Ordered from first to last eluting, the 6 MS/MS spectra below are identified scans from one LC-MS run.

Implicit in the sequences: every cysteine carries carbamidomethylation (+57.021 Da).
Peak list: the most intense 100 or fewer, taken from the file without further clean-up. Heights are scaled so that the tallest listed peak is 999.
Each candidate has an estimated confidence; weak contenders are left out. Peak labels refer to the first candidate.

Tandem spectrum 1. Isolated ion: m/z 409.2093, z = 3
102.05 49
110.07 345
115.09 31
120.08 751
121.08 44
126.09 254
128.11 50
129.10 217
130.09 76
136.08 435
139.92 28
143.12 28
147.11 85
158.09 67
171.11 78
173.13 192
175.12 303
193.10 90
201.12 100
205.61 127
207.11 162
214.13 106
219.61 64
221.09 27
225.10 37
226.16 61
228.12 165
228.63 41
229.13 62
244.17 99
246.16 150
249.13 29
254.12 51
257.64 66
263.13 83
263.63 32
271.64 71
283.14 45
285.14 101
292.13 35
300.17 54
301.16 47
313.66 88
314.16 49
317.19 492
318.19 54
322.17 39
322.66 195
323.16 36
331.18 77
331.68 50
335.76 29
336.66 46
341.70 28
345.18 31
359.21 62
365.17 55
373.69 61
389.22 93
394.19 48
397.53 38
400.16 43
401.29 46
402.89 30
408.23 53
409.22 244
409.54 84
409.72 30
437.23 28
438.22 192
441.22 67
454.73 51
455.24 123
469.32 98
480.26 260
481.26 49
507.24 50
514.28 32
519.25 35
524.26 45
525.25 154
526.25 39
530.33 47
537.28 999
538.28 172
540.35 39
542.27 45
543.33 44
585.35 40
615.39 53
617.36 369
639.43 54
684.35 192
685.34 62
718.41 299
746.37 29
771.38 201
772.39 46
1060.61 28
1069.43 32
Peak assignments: imm. H 110.07, imm. F 120.08, imm. F isotope 121.08, imm. Y 136.08, a1 143.12, y1-NH3 158.09, b1 171.11, y1 175.12, internal GY-CO 193.10, b3-NH3++ 219.61, internal GY 221.09, internal HS 225.10, b3++ 228.12, b3++ isotope 228.63, y2 246.16, b4-NH3++ 263.13, b4-NH3++ isotope 263.63, b4++ 271.64, internal FH 285.14, internal SFG 292.13, b2-H2O 300.17, b2-NH3 301.16, y3 317.19, y3 isotope 318.19, b5-NH3++ 336.66, b6-NH3++ 365.17, b6++ 373.69, b3-H2O 437.23, b3-NH3 438.22, y8++ 454.73, b3 455.24, y4 480.26, y4 isotope 481.26, a4 514.28, y9-H2O++ 519.25, b4-H2O 524.26, b4-NH3 525.25, b4-NH3 isotope 526.25, y5 537.28, y5 isotope 538.28, b4 542.27, y6 684.35, b6 746.37, y7 771.38, y7 isotope 772.39
Rank 1: (+42.01)-KFHSFGYAAR
Confidence: 99%
Mods: acetylation on the N-terminus
Precursor mass error: +1.7 ppm
Measured neutral mass: 1224.606 Da

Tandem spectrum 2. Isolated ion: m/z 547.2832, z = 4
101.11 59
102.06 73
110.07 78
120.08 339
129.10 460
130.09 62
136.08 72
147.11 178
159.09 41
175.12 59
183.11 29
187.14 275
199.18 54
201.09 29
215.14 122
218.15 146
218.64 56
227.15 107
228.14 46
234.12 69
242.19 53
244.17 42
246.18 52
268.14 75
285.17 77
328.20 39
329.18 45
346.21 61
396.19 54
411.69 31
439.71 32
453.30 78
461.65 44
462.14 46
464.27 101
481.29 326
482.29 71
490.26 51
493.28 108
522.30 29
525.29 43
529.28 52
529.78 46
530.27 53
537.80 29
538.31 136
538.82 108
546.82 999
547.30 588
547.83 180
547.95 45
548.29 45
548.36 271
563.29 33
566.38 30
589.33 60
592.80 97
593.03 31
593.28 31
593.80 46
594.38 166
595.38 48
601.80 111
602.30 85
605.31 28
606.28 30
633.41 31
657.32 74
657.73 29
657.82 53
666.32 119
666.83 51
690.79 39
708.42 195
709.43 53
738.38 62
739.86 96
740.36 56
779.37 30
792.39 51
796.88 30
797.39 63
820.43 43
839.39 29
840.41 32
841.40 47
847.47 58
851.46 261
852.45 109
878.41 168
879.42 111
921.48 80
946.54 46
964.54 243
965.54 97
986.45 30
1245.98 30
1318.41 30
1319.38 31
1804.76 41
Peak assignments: imm. K 101.11, imm. E 102.06, imm. H 110.07, imm. F 120.08, y1-H2O 129.10, y1-NH3 130.09, y1 147.11, y2 218.15, b2-NH3 268.14, b2 285.17, y3-H2O 328.20, y3-NH3 329.18, y3 346.21, a4 453.30, b4-NH3 464.27, b4 481.29, b4 isotope 482.29, y4 493.28, y9++ 529.78, a5 566.38, y11-H2O++ 592.80, y11-NH3++ 593.28, b5 594.38, b5 isotope 595.38, y11++ 601.80, y11++ isotope 602.30, y12-H2O++ 657.32, y12-H2O++ isotope 657.82, y12++ 666.32, b6 708.42, b6 isotope 709.43, y13++ 739.86, y13++ isotope 740.36, y14++ 796.88, y7 820.43, y8 921.48
Rank 1: QRPVLNFESGHTNNVFQAK
Confidence: 99%
Mods: none
Precursor mass error: +0.4 ppm
Measured neutral mass: 2185.104 Da

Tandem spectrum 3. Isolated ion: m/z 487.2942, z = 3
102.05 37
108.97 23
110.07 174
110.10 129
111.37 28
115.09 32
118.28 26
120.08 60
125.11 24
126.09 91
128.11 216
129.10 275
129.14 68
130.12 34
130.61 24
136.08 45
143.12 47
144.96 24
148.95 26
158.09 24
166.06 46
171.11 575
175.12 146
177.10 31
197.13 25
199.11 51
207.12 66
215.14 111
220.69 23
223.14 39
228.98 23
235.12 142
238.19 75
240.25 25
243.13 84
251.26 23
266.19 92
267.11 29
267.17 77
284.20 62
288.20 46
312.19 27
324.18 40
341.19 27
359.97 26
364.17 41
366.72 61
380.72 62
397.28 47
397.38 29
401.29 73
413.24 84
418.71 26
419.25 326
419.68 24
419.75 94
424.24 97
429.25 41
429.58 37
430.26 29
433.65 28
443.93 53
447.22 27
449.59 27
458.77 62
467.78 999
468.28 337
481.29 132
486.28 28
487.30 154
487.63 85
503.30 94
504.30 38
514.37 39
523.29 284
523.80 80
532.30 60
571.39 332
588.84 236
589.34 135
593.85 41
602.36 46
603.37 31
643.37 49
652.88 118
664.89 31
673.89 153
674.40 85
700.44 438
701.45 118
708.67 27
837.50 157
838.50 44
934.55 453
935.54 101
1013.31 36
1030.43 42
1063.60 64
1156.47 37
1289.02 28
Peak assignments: imm. E 102.05, imm. H 110.07, a1 128.11, internal GL-CO 143.12, y1-NH3 158.09, internal GL 171.11, y1 175.12, internal PH-CO 207.12, internal LE-CO 215.14, internal PH 235.12, internal LE 243.13, b2-H2O 266.19, internal HE 267.11, b2-NH3 267.17, b2 284.20, y2 288.20, b5++ 312.19, internal EPH 364.17, b6++ 380.72, b3 397.28, y3 401.29, y7++ 419.25, y7++ isotope 419.75, y8-H2O++ 458.77, y8++ 467.78, y8++ isotope 468.28, prec-H2O+++ 481.29, y4 514.37, y9-H2O++ 523.29, y9-H2O++ isotope 523.80, y9++ 532.30, y5 571.39, y10++ 588.84, y10++ isotope 589.34, b11++ 643.37, y11++ 652.88, y6 700.44, y6 isotope 701.45, y7 837.50, y7 isotope 838.50, y8 934.55, y9 1063.60
Rank 1: (+42.01)-LKLEPHEGLLLR
Confidence: 99%
Mods: acetylation on the N-terminus
Precursor mass error: +3.4 ppm
Measured neutral mass: 1458.861 Da

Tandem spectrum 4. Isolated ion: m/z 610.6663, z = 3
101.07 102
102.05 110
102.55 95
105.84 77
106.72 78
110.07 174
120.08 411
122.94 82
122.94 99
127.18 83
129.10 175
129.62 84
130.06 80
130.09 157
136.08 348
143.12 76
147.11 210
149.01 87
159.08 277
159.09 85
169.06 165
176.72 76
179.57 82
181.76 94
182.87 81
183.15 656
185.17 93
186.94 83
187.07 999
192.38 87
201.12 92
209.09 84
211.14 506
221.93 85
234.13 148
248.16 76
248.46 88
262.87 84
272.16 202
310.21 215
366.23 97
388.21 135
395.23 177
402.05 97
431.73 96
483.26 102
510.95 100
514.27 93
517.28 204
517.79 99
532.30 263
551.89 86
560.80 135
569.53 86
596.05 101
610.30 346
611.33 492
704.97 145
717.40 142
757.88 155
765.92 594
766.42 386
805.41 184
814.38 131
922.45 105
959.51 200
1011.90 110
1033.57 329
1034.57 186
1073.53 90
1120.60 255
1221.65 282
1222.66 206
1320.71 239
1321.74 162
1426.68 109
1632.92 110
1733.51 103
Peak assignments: imm. Q 101.07, a1 102.05, imm. H 110.07, imm. F 120.08, y1-H2O 129.10, y1-NH3 130.09, imm. Y 136.08, y1 147.11, a2 159.08, b2-H2O 169.06, internal IP-CO 183.15, b2 187.07, internal VT 201.12, internal IP 211.14, y2 248.16, a3 272.16, internal PIV 310.21, y3 395.23, y13+++ 510.95, y4-H2O 514.27, y8++ 517.28, y4 532.30, y9++ 560.80, y12++ 717.40, y13++ 765.92, y13++ isotope 766.42, y8 1033.57, y8 isotope 1034.57, y9 1120.60, y10 1221.65, y11 1320.71
Rank 1: (+42.01)-SGIPIVTSPYQIHFTK
Confidence: 99%
Mods: acetylation on the N-terminus
Precursor mass error: +2.6 ppm
Measured neutral mass: 1828.977 Da

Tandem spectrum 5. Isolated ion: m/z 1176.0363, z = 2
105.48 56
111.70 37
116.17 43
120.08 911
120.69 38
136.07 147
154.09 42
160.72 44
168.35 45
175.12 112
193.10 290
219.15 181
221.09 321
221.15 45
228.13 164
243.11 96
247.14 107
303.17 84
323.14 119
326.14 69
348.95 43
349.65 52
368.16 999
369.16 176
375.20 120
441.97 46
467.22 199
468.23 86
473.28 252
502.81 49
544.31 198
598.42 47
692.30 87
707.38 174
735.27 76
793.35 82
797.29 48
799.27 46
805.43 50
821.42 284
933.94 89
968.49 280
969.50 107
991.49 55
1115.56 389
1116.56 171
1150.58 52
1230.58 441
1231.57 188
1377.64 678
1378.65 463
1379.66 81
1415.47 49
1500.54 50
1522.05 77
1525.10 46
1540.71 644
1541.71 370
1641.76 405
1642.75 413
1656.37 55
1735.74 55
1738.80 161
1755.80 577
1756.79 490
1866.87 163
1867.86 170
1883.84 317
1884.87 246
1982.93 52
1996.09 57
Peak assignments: imm. F 120.08, imm. Y 136.07, y1 175.12, a2 193.10, internal FV-CO 219.15, b2 221.09, internal VQ 228.13, internal QN 243.11, internal FV 247.14, y2 303.17, b3 368.16, b3 isotope 369.16, internal FVQ 375.20, b4 467.22, b4 isotope 468.23, y4 473.28, y5 544.31, b6-NH3 692.30, y6 707.38, b7-NH3 793.35, y7 821.42, y8 968.49, y9 1115.56, y9 isotope 1116.56, y10 1230.58, y11 1377.64, y11 isotope 1378.65, y11 2nd isotope 1379.66, y12 1540.71, y12 isotope 1541.71, y13 1641.76, y13 isotope 1642.75, y14 1755.80, y15 1883.84, y16 1982.93
Rank 1: GYFVQNTYFDFFNYAGLQR isolated at M+1
Confidence: 85%
Mods: none
Measured neutral mass: 2350.058 Da (M+1 peak)

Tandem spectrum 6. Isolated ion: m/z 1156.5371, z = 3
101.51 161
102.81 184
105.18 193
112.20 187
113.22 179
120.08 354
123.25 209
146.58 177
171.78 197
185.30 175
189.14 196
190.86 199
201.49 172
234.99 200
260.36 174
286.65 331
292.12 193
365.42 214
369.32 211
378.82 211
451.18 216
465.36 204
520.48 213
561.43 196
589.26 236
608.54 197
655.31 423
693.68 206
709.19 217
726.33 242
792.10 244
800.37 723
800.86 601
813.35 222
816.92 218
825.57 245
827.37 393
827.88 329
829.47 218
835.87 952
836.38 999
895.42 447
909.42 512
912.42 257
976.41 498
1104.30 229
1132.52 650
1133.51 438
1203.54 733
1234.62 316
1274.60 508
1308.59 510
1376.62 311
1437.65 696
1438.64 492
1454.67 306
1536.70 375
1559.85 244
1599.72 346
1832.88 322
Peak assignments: imm. F 120.08, y6 726.33, b14++ 800.37, y7 813.35, b15-NH3++ 827.37, b15-NH3++ isotope 827.88, b15++ 835.87, b16++ 909.42, y8 976.41, y10 1132.52, y11 1203.54, y12 1274.60, b12 1308.59, y13 1437.65, y13 isotope 1438.64, b13-NH3 1454.67, y14 1536.70, b14 1599.72
Rank 1: QHALAEGLTEEEYQAFLVYAAGVYSNMGNYK isolated at M+1
Confidence: 85%
Mods: none
Measured neutral mass: 3466.589 Da (M+1 peak)

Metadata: The sample under study is from Homo sapiens. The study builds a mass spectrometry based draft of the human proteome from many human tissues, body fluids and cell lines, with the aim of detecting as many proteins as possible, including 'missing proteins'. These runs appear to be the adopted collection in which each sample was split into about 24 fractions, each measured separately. Digest: trypsin. Fragmentation was done with HCD.